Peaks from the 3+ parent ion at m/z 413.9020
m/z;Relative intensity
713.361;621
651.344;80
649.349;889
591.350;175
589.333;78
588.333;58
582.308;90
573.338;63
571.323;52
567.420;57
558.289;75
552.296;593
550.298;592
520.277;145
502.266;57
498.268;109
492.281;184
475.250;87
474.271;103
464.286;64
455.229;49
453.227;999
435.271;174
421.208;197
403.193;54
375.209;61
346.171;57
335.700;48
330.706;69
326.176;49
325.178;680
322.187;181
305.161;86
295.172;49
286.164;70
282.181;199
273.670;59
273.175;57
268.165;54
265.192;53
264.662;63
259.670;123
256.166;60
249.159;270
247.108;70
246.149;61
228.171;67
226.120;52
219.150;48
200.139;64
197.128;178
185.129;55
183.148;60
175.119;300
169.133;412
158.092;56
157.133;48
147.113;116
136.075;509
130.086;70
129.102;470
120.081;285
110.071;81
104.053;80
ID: VKYTVPVMFR
Confidence in the match: 0.98
Calculated monoisotopic mass: 1238.6846 Da; Precursor error: -0.3 ppm; Explained intensity: 55%; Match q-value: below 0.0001
Peaks accounted for: 453.227 -> y3; 649.349 -> y5; 325.178 -> y5++; 552.296 -> y4; 136.075 -> immonium Y; 169.133 -> VP-CO internal; 175.119 -> y1; 120.081 -> immonium F; 492.281 -> b4; 322.187 -> y2; 197.128 -> VP internal; 591.350 -> b5; 474.271 -> b4-H2O; 475.250 -> b4-NH3; 305.161 -> y2-NH3; 104.053 -> immonium M; 228.171 -> b2; 464.286 -> a4; 573.338 -> b5-H2O; 158.092 -> y1-NH3; 335.700 -> b6-H2O++

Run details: Digestion of the proteins employed trypsin. Precursors were fragmented using HCD; instrument: Orbitrap Exploris 480.